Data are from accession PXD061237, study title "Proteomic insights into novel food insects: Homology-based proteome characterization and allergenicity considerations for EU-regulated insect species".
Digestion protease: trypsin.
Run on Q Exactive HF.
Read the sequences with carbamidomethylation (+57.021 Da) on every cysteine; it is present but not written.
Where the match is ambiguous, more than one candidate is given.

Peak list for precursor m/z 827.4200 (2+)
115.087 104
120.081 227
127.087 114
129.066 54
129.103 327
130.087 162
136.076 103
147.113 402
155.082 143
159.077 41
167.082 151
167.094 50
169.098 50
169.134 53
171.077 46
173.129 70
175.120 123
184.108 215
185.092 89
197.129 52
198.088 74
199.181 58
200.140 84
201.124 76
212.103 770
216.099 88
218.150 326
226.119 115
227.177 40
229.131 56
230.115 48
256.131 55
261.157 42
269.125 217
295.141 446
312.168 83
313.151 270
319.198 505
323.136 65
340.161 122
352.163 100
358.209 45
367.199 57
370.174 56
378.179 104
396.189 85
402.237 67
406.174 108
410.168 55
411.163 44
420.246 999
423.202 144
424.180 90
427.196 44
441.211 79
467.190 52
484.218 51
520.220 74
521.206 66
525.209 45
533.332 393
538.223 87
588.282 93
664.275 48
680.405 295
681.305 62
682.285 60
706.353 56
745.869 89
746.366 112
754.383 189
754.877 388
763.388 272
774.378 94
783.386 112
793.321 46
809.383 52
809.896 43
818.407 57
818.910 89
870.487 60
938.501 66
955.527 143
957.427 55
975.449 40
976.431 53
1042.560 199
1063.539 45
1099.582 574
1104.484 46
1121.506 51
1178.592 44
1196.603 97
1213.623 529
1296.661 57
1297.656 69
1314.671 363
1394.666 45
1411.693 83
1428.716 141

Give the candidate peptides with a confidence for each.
{"AGPNTNGSQFFITTAK": "99%"}

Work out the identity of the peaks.
imm. F: 120.081
internal GP-CO: 127.087
b2: 129.066
y1-H2O: 129.103
y1-NH3: 130.087
y1: 147.113
internal GP: 155.082
internal PN-CO: 184.108
internal NT-H2O: 198.088
y2-H2O: 200.140
y2-NH3: 201.124
internal PN: 212.103
internal NT: 216.099
y2: 218.150
b3: 226.119
internal GPN: 269.125
internal PNT-H2O: 295.141
a4: 312.168
internal PNT: 313.151
y3: 319.198
b4-NH3: 323.136
b4: 340.161
internal GPNT: 370.174
y4-H2O: 402.237
y4: 420.246
b5-H2O: 423.202
b5-NH3: 424.180
internal PNTN: 427.196
b5: 441.211
internal PNTNG: 484.218
y5: 533.332
b6-NH3: 538.223
y6: 680.405
b8-NH3: 682.285
y13-NH3++: 706.353
y14-H2O++: 754.383
y14-NH3++: 754.877
y14++: 763.388
y15-NH3++: 783.386
precursor-H2O++: 818.407
precursor-NH3++: 818.910
y8-NH3: 938.501
y8: 955.527
y9: 1042.560
y10: 1099.582
b11-NH3: 1104.484
b11: 1121.506
y11-NH3: 1196.603
y11: 1213.623
y12-H2O: 1296.661
y12-NH3: 1297.656
y12: 1314.671
y13-NH3: 1411.693
y13: 1428.716

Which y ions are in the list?
y1, y2, y3, y4, y5, y6, y8, y9, y10, y11, y12, y13 and y14.